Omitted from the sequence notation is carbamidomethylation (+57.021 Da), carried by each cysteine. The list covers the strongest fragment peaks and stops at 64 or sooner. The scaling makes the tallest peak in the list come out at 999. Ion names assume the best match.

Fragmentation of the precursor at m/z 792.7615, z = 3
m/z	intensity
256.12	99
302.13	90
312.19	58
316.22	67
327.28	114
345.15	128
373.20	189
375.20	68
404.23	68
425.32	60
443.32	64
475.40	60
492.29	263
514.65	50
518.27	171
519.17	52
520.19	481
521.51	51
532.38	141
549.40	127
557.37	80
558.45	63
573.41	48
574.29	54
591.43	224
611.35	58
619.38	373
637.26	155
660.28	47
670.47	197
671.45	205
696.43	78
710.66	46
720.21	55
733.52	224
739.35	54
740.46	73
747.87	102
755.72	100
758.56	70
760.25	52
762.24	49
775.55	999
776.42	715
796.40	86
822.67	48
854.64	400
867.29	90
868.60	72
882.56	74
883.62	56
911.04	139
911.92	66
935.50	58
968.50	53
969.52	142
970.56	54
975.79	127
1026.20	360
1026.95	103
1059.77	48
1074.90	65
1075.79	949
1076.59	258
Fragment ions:
m/z 327.28: b3
m/z 518.27: y4
m/z 519.17: y4 13C
m/z 557.37: b5
m/z 670.47: b6
m/z 747.87: y13(2+)
m/z 755.72: b14(2+)
m/z 796.40: y6
m/z 867.29: y7
m/z 882.56: b8
m/z 968.50: y8
Matches:
1. VKVTEIPDGLLDKTAYDELTR - 0.90
Modified residues: none; Theoretical neutral mass: 2375.2584 Da; Precursor mass error: +1.8 ppm; Backbone bonds with an ion: 8 of 20; Taxon: Cutibacterium granulosum; Residues the ladder does not order: V1-V3, T4-E5, P7-D8, G9-K13, Y16-D17, E18-R21

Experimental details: The sample is from Cutibacterium granulosum DSM 20700. Proteins were digested with trypsin. MS2 spectra: CID, acquired on Orbitrap Fusion Lumos. Low-resolution MS/MS; allow 0.5 m/z on fragment masses.